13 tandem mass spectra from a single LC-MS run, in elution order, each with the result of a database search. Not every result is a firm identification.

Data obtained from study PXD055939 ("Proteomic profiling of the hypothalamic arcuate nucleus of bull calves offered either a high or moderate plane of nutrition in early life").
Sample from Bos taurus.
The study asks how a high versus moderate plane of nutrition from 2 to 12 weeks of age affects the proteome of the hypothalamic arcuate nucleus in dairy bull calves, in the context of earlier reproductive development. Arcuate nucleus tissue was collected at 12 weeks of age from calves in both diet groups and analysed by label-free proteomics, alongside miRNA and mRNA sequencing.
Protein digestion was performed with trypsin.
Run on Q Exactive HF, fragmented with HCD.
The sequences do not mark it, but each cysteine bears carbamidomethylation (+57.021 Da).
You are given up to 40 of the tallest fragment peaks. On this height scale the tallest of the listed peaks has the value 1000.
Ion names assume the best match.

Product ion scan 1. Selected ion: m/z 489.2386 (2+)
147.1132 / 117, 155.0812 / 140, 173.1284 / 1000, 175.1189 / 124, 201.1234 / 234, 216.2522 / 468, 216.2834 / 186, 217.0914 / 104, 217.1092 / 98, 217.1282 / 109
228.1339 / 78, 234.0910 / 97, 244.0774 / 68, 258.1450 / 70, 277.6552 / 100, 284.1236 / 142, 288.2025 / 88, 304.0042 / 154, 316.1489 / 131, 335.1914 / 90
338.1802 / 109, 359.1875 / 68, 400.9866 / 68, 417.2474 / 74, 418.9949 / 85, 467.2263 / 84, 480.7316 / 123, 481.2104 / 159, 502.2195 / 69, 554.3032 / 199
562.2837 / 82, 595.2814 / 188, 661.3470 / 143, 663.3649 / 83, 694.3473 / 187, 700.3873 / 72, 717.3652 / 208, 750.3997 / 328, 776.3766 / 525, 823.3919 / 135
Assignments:
175.1189  y1 +R
338.1802  y2 +Y
467.2263  y3 +E
595.2814  y4 +Q
694.3473  y5 +V
823.3919  y6 +E
155.0812  b2 +GP
284.1236  b3 +E
Proposed sequence: GPEVQEYR
ID confidence: high, 99%
Chemical formula: C42H64N12O15
Mass error: +1.3 ppm
Intensity explained: 17%
From protein: 14-3-3 protein sigma (SFN, Q0VC36)
Position in protein: 78-85
Taxon: Bos taurus
Measured neutral mass: 976.463 Da
Order not shown by the fragments: G1-P2
Apparently also in the isolation window: SIDVSEAQK (2+), giving y1 147.1132, b2 201.1234, b3 316.1489, y5 562.2837, y6 661.3470, y7 776.3766

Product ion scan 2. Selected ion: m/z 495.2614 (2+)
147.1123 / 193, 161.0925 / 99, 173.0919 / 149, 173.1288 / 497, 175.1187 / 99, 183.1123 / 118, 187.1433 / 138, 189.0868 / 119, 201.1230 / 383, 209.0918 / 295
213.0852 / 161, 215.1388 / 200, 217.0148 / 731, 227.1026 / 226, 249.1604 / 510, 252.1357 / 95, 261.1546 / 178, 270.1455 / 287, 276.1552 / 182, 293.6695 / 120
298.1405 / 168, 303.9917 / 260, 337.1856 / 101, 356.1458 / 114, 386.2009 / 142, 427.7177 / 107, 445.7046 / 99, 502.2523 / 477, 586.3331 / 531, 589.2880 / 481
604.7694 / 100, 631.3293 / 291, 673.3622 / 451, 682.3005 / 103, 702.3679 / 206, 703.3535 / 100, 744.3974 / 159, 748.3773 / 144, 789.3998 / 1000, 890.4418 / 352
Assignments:
147.1123  y1 +K
276.1552  y2 +E
502.2523  y4 +PE
589.2880  y5 +S
702.3679  y6 +L
789.3998  y7 +S
890.4418  y8 +T
201.1230  b2 +VT
386.2009  y7-H2O(2+)
183.1123  b2-H2O
270.1455  b3-H2O
173.1288  a2
161.0925  int TS-CO
189.0868  int TS
209.0918  int PE-H2O
227.1026  int PE
356.1458  int PEE
Proposed sequence: VTSLSPEEK
ID confidence: high, 99%
Chemical formula: C42H72N10O17
Mass error: +0.6 ppm
Intensity explained: 51%
From protein: Pitrilysin metalloproteinase 1 (PITRM1, F1MFA3)
Position in protein: 524-532
Taxon: Bos taurus
Measured neutral mass: 988.508 Da
Order not shown by the fragments: P6-E7

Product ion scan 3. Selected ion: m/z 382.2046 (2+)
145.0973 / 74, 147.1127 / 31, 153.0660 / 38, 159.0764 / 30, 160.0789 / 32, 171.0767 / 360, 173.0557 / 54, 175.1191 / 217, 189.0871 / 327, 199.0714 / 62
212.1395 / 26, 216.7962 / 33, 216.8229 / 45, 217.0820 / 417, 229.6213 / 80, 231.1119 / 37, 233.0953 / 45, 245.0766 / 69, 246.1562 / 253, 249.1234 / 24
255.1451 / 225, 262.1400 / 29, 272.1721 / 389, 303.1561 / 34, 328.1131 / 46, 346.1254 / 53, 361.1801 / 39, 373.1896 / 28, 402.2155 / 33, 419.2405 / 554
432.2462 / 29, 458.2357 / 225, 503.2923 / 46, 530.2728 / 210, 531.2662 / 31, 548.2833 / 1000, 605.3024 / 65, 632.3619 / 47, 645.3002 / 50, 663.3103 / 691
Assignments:
147.1127  y1 +K
262.1400  y2 +D
432.2462  y4 +AV
632.3619  y6 +TV
233.0953  b2 +MT
Proposed sequence: MTVAVDK
ID confidence: fairly high, 90%
Chemical formula: C32H58N8O11S
Mass error: +0.1 ppm
Intensity explained: 3%
From protein: Transforming growth factor beta receptor type 3 (TGFBR3, A0A3Q1M0W4)
Position in protein: 472-478
Taxon: Bos taurus
Measured neutral mass: 762.395 Da
Order not shown by the fragments: A4-V5

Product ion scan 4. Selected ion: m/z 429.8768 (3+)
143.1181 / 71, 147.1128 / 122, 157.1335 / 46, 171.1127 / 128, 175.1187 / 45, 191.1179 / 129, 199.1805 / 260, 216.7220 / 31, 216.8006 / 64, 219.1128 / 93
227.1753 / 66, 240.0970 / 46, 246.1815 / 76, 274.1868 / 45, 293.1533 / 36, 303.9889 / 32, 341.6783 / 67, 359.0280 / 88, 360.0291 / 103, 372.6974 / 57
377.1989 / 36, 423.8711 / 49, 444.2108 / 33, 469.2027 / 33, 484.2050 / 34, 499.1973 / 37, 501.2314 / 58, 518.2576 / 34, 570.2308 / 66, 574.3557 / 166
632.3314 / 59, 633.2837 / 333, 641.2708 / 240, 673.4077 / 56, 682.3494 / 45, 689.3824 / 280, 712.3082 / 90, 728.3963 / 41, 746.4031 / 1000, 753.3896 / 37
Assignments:
147.1128  y1 +K
293.1533  y5(2+)
682.3494  y6 +P
341.6783  y6(2+)
753.3896  y7 +A
377.1989  y7(2+)
240.0970  b2-NH3
469.2027  b8-H2O(2+)
423.8711  parent-H2O(3+)
Proposed sequence: QQFMAPHDVSK
ID confidence: fairly high, 90%
Chemical formula: C56H86N16O17S
Mass error: +0.6 ppm
Intensity explained: 11%
From protein: Secretagogin (SCGN, A5PJN0)
Position in protein: 64-74
Taxon: Bos taurus
Measured neutral mass: 1286.609 Da
Order not shown by the fragments: Q1-M4, H7-S10

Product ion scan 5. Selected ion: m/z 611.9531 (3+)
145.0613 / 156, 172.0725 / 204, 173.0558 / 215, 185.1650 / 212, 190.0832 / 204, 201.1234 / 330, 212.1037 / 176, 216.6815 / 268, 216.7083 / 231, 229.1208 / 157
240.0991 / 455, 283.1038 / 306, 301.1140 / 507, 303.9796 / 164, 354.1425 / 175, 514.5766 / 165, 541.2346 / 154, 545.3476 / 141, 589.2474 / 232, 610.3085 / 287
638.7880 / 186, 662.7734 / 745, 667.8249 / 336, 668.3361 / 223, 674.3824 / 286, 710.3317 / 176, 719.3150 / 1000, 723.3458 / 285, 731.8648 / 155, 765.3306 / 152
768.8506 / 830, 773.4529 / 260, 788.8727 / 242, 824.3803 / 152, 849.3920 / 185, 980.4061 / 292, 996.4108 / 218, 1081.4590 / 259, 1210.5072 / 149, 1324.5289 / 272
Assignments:
545.3476  y4
674.3824  y5 +E
773.4529  y6 +V
610.3085  y10(2+)
667.8249  y11(2+) +D
731.8648  y12(2+) +Q
788.8727  y13(2+) +N
723.3458  y12-NH3(2+)
240.0991  b2-H2O
354.1425  b3-H2O
Proposed sequence: EQNQDSETEVEELRK
ID confidence: high, 99%
Chemical formula: C73H120N22O33
Mass error: -0.7 ppm
Intensity explained: 24%
From protein: Oxidation resistance protein 1 (OXR1, A5PKL1)
Position in protein: 491-505
Taxon: Bos taurus
Measured neutral mass: 1832.837 Da
Order not shown by the fragments: E1-Q2, S6-E9, E12-K15

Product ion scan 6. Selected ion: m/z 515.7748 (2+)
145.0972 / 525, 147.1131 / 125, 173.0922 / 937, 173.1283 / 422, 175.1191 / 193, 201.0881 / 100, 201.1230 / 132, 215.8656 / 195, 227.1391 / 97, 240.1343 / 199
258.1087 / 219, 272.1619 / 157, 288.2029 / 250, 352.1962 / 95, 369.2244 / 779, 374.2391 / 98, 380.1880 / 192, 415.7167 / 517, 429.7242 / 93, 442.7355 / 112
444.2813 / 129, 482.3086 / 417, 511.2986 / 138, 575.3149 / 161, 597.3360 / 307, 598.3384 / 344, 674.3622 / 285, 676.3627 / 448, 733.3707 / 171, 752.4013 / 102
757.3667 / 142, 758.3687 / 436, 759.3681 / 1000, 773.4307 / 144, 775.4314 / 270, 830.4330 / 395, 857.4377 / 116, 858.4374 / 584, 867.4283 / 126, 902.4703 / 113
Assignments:
147.1131  y1 +K
733.3707  y6
830.4330  y7 +P
415.7167  y7(2+)
201.1230  b2 +SI
173.1283  a2
Proposed sequence: SIPTENELK
ID confidence: fairly high, 90%
Chemical formula: C44H75N11O17
Mass error: +0.8 ppm
Intensity explained: 16%
From protein: Trafficking protein particle complex subunit 2-like protein (TRAPPC2L, A6H7F7)
Position in protein: 19-27
Taxon: Bos taurus
Measured neutral mass: 1029.535 Da
Order not shown by the fragments: S1-I2, T4-L8
Apparently also in the isolation window: TAVCDIPPR (2+), giving b2 173.0922, y1 175.1191, b3 272.1619, y3 369.2244, y4 482.3086, y5 597.3360, y6 757.3667

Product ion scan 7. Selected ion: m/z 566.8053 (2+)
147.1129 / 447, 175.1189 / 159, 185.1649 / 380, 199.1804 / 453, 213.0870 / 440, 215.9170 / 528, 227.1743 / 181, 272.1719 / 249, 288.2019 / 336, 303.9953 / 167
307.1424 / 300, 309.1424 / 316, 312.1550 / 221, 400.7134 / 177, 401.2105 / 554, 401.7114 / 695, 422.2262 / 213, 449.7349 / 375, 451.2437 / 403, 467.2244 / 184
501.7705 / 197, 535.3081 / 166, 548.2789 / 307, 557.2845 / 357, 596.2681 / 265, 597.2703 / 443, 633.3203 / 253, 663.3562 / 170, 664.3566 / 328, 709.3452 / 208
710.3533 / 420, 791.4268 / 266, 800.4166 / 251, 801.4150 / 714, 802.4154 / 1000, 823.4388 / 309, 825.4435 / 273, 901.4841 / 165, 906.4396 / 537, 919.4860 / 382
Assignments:
147.1129  y1 +K
633.3203  y7
906.4396  y9 +CL
227.1743  b2 +II
199.1804  a2
Proposed sequence: IICLGDSAVGK
ID confidence: fairly high, 90%
Chemical formula: C48H85N13O16S
Mass error: +0.2 ppm
Intensity explained: 14%
From protein: RAB, member of RAS onco family like 2B (RABL2B, Q3SZT5)
Position in protein: 24-34
Taxon: Bos taurus
Measured neutral mass: 1131.596 Da
Order not shown by the fragments: C3-L4, G5-G10

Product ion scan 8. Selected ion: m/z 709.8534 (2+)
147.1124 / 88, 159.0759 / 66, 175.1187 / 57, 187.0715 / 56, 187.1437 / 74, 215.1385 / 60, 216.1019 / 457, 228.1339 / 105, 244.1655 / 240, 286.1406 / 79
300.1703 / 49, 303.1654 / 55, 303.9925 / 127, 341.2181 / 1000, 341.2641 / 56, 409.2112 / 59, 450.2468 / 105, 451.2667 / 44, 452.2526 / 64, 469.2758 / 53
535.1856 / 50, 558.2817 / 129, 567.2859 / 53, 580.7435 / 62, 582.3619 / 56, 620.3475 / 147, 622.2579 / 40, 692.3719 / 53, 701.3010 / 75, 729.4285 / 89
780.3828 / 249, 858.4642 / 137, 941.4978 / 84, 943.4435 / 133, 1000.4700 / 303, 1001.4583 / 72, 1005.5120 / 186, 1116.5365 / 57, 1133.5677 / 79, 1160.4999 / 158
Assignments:
147.1124  y1 +K
244.1655  y2 +P
341.2181  y3 +P
469.2758  y4 +Q
582.3619  y5 +I
729.4285  y6 +F
858.4642  y7 +E
1005.5120  y8 +M(ox)
1133.5677  y9 +Q
567.2859  y9(2+)
187.0715  b2 +AD
286.1406  b3 +V
451.2667  y4-H2O
452.2526  y4-NH3
1116.5365  y9-NH3
558.2817  y9-H2O(2+)
159.0759  a2
228.1339  int VQ
Proposed sequence: ADVQM(ox)EFIQPPK
ID confidence: high, 99%
Chemical formula: C63H99N15O20S
Mass error: +0.8 ppm
Intensity explained: 51%
From protein: Microtubule-associated protein (MAP2, F1MEW3)
Position in protein: 1365-1376
Taxon: Bos taurus
Measured neutral mass: 1417.692 Da
Order not shown by the fragments: A1-D2

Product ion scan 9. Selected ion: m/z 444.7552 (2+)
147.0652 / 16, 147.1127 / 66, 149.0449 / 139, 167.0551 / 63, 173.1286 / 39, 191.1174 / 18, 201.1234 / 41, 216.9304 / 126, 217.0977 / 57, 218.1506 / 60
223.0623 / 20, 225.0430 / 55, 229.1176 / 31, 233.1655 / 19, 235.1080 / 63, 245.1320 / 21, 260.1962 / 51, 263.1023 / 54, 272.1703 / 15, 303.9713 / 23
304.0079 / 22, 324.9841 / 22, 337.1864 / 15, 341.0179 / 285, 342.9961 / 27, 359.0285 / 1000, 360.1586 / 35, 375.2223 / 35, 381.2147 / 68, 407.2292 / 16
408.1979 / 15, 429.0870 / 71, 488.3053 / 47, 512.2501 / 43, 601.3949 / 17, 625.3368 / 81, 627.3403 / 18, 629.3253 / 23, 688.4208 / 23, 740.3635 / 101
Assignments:
147.1127  y1 +K
260.1962  y2 +L
375.2223  y3 +D
488.3053  y4 +L
601.3949  y5 +L
688.4208  y6 +S
Proposed sequence: EASLLDLK
ID confidence: fairly high, 90%
Chemical formula: C39H69N9O14
Mass error: -0.6 ppm
Intensity explained: 8%
From protein: ELKS/RAB6-interacting/CAST family member 1 (ERC1, A0A3Q1NKD1)
Position in protein: 672-679
Taxon: Bos taurus
Measured neutral mass: 887.496 Da
Order not shown by the fragments: E1-A2

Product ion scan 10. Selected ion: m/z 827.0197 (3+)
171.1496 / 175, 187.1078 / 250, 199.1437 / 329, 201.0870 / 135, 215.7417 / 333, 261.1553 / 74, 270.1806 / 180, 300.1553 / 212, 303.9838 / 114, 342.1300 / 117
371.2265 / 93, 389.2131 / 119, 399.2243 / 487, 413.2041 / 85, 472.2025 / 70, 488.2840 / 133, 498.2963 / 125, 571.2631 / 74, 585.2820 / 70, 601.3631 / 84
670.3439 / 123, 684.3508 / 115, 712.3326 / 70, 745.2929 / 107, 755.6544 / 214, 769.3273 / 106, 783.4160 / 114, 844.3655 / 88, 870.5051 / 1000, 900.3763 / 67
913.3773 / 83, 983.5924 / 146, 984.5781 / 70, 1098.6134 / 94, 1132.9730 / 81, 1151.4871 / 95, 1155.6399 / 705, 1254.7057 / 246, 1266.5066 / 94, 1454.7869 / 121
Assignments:
745.2929  y6
844.3655  y7 +V
1151.4871  y10 +SGY
1266.5066  y11 +D
1132.9730  y20(2+)
755.6544  y20(3+)
187.1078  a2
Proposed sequence: DVPEDVAQEMVDSGYVCEGDHK
ID confidence: low, 60%
Next best: something unlisted - low, 40%
Measured neutral mass: 2478.037 Da
Apparently also in the isolation window: VVAEVGDIPTALVQNK (2+), giving b2 199.1437, y2 261.1553, b3 270.1806, y3 389.2131, b4 399.2243, y4 488.2840, b5 498.2963, y5 601.3631, b7 670.3439, y8 870.5051, y9 983.5924, y10 1098.6134, y11 1155.6399, y12 1254.7057, y14 1454.7869

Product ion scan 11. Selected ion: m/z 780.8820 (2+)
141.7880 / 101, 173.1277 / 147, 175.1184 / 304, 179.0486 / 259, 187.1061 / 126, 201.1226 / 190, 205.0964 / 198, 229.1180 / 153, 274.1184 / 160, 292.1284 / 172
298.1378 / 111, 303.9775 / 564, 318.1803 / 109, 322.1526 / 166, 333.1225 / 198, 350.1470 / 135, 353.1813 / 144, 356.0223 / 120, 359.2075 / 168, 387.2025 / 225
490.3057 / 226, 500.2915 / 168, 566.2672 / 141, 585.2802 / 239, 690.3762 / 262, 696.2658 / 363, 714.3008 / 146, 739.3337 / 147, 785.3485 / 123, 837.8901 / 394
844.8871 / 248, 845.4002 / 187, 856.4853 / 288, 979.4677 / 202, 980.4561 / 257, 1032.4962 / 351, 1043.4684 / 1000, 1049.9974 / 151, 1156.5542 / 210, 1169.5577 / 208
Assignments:
179.0486  y1 +C
696.2658  y6
1043.4684  y9 +PIH
1156.5542  y10 +L
205.0964  b2 +FG
292.1284  b3 +S
979.4677  y9-CH4SO
274.1184  b3-H2O
387.2025  b4-H2O
500.2915  b5-H2O
Proposed sequence: FGSLLPIHPVM(ox)SSC
ID confidence: fairly high, 90%
Chemical formula: C69H109N17O20S2
Mass error: +1.2 ppm
Intensity explained: 33%
From protein: Serine/threonine-protein phosphatase 2A activator (PTPA, Q2KJ44)
Position in protein: 311-324
Taxon: Bos taurus
Measured neutral mass: 1559.749 Da
Order not shown by the fragments: F1-G2, P6-H8, P9-S13

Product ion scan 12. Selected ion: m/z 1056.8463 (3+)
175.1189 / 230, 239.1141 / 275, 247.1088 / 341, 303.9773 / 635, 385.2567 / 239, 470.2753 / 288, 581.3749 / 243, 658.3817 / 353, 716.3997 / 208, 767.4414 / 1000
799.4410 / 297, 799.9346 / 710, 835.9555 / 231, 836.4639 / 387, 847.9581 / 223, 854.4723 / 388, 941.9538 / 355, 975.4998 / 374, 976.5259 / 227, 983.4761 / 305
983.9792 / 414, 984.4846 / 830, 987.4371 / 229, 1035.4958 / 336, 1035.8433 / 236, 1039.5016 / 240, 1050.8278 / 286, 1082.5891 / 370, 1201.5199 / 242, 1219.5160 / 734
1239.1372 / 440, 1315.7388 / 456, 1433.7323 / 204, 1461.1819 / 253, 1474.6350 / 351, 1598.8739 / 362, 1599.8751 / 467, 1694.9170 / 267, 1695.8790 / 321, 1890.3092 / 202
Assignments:
175.1189  y1 +R
470.2753  y4 +PTP
767.4414  y7 +PSL
854.4723  y8 +S
1082.5891  y10 +DL
799.4410  y15(2+)
1694.9170  y16 +P
847.9581  y16(2+)
975.4998  y19(2+) +PSA
1219.5160  b11
1474.6350  b14 +PSA
987.4371  b19(2+)
836.4639  y8-H2O
1201.5199  b11-H2O
1050.8278  parent-H2O(3+)
Proposed sequence: SQREDANTTSEPSAPSSDLLDLSPSLPTPR
ID confidence: fairly high, 90%
Chemical formula: C131H214N38O53
Mass error: -1.5 ppm
Intensity explained: 39%
From protein: Target of myb1 like 1 membrane trafficking protein (TOM1L1, F1MY58)
Position in protein: 435-464
Taxon: Bos taurus
Measured neutral mass: 3167.517 Da
Order not shown by the fragments: S1-E11, P12-A14, S16-L19, D21-L22, P24-L26, P27-P29

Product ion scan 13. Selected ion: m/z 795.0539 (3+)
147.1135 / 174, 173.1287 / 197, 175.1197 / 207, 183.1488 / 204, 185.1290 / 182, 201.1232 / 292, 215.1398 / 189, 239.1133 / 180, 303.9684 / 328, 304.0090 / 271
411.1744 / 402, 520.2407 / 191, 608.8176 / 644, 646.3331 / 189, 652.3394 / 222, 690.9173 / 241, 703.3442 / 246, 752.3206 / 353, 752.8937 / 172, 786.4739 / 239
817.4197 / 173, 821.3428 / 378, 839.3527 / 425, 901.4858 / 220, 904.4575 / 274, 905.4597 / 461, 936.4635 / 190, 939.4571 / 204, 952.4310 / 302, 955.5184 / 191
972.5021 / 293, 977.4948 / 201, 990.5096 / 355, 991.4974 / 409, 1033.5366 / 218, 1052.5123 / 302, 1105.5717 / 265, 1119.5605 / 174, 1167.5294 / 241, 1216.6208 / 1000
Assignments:
147.1135  y1 +K
786.4739  y8
901.4858  y9 +D
1119.5605  y11 +SM
1216.6208  y12 +P
608.8176  y12(2+)
752.3206  b7
839.3527  b8 +S
952.4310  b9 +L
520.2407  b10(2+) +S
1167.5294  b11 +Q
201.1232  y2-NH3
821.3428  b8-H2O
411.1744  b8-H2O(2+)
239.1133  a2
185.1290  int AI
Proposed sequence: HEAEEGVSLSQPSMDGVLDAIAK
ID confidence: fairly high, 90%
Chemical formula: C100H163N27O38S
Mass error: +1.1 ppm
Intensity explained: 47%
From protein: Exocyst complex component 3 (EXOC3, Q0V8C2)
Position in protein: 514-536
Taxon: Bos taurus
Measured neutral mass: 2382.140 Da
Order not shown by the fragments: H1-V7, S13-M14, G16-A22